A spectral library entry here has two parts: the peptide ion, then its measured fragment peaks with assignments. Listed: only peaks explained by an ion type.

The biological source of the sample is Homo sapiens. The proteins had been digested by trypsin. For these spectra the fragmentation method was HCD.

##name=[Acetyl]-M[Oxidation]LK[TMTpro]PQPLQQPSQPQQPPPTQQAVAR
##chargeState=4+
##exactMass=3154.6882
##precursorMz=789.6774
MZ	INTENSITY	label
162.058	32	a1
175.119	59	y1
183.149	75	internal PL-28
190.053	728	b1
195.113	25	internal PP
198.123	126	internal PQ-28
211.144	69	internal PL
216.098	24	internal SQ
226.118	583	internal PQ
246.156	32	y2
257.124	115	internal QQ
295.140	116	internal QPS-18
303.137	99	b2
305.215	287	tag ion
313.150	123	internal QPS
339.202	168	internal QPL
354.177	290	internal QQP
368.224	54	b3^2
416.261	28	y4
435.742	69	y8^2
436.253	74	internal PQPL
441.210	33	internal QQPS
467.260	177	internal QPLQ
484.269	349	y9^2
518.400	39	internal LK[TMTpro]-28
532.795	286	y10^2
538.259	42	internal PSQPQ
544.319	37	y5
546.394	152	internal LK[TMTpro]
643.447	62	internal LK[TMTpro]P
658.420	29	internal K[TMTpro]PQ
666.318	67	internal PSQPQQ
671.442	254	b3-64
672.376	36	y6
692.370	127	internal PQPLQQ
707.445	92	a3
735.440	704	b3
773.425	51	y7
870.476	246	y8
896.552	76	b5-64
950.503	41	y9-17
960.551	180	b5
967.529	381	y9
1047.557	80	y10-17
1064.582	1000	y10
1170.690	26	b7
1175.618	82	y11-17
1192.639	86	y11
1298.745	24	b8
1417.752	149	y13
1418.755	170	y13 M+1
1729.889	53	y16
1730.900	70	y16 M+1
$$$$
Chance of being right: 99%

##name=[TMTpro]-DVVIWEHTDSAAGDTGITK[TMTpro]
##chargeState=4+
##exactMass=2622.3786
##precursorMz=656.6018
MZ	INTENSITY	label
110.071	1000	immonium H
159.091	152	immonium W
244.092	92	internal AGD
276.688	57	y2^2
305.215	233	tag ion
331.124	138	internal GDTG
392.247	73	a1
420.242	71	b1
451.321	886	y1
519.311	62	b2
552.367	719	y2
618.377	156	b3
722.472	47	y4
731.460	157	b4
743.877	58	b10^2
780.401	108	y13-18^2
1046.583	67	b6
$$$$
Chance of being right: 99%

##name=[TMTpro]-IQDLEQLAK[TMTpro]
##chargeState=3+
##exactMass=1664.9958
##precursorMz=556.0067
MZ	INTENSITY	label
305.215	148	tag ion
390.303	75	a1
418.300	557	b1
451.320	1000	y1
522.357	525	y2
546.357	200	b2
635.441	163	y3
661.382	766	b3
774.466	312	b4
903.512	177	b5
$$$$
Chance of being right: 99%